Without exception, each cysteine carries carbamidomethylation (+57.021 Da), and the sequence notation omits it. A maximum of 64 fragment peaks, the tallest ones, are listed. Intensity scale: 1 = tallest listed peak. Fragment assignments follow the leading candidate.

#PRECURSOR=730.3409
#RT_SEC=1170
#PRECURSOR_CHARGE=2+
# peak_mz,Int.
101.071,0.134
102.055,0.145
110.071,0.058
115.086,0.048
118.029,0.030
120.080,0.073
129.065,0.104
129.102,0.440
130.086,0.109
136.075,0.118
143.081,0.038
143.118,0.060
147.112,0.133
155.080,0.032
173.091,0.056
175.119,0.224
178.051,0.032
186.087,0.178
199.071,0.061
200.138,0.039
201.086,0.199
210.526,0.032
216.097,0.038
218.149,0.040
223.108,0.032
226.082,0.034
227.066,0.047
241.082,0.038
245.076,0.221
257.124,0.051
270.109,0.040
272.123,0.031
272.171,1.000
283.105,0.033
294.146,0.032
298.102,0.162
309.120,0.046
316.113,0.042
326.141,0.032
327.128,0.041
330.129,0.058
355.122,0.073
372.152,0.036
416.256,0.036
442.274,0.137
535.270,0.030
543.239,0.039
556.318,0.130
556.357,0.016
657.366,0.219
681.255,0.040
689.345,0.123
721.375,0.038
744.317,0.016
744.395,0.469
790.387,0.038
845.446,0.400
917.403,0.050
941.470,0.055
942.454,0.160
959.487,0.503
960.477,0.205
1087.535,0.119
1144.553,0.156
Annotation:
- 101.071: imm Q
- 102.055: a1
- 129.065: int. AG
- 175.119: y1
- 186.087: int. GQ
- 216.097: int. NT
- 227.066: b2-H2O
- 245.076: b2
- 257.124: int. AGQ
- 272.171: y2
- 298.102: b3-H2O
- 316.113: b3
- 355.122: b4-H2O
- 372.152: int. DAGQ
- 442.274: y4
- 535.270: y10-H2O^2+
- 556.318: y5
- 657.366: y6
- 744.395: y7
- 845.446: y8
- 941.470: y9-H2O
- 942.454: y9-NH3
- 959.487: y9
- 1087.535: y10
- 1144.553: y11
Suggested sequence: EDAGQNTSTNGIPR
How sure: high
Chemical formula: C57H94N20O25 | Monoisotopic mass: 1458.6699 Da | Precursor mass error: -1.8 ppm | Share of listed intensity explained: 65% | Species: Phaeodactylum tricornutum | Observed mass: 1458.667 Da | Order not shown by the fragments: E1-D2, G11-I12

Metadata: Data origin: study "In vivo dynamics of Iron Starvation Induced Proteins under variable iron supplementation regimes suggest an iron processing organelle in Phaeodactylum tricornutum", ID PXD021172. Source organism: Phaeodactylum tricornutum. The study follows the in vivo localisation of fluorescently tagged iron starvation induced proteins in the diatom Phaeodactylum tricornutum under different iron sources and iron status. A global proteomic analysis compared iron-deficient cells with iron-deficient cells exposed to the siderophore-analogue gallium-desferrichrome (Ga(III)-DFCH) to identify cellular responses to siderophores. The digesting enzyme was trypsin. Note that the instrument was Q Exactive Plus.